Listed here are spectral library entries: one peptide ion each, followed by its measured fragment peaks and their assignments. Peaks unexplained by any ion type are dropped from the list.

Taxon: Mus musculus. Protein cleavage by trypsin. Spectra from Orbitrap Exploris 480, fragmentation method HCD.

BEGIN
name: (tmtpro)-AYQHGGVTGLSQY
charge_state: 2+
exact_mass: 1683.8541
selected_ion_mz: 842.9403
mz|height|ion
459.744|100|b6++
667.377|67|b3
588.313|59|b9++
550.797|38|b8-H2O++
509.278|34|b7++
579.308|32|b9-H2O++
804.437|26|b4
539.318|24|b2
216.099|22|int SQ
918.480|17|b6
376.253|16|b1
292.131|16|y2-H2O
679.366|15|b11-H2O++
293.115|14|y2-NH3
559.802|13|b8++
776.441|13|a4
644.856|12|b10++
989.554|11|a7
1017.549|10|b7
639.382|10|a3
861.459|9|b5
1175.619|7|b9
688.372|6|b11++
380.147|6|y3-NH3
310.141|5|y2
182.082|5|y1
136.076|5|immonium Y
450.739|5|b6-H2O++
1100.585|5|b8-H2O
END
Match confidence: near certain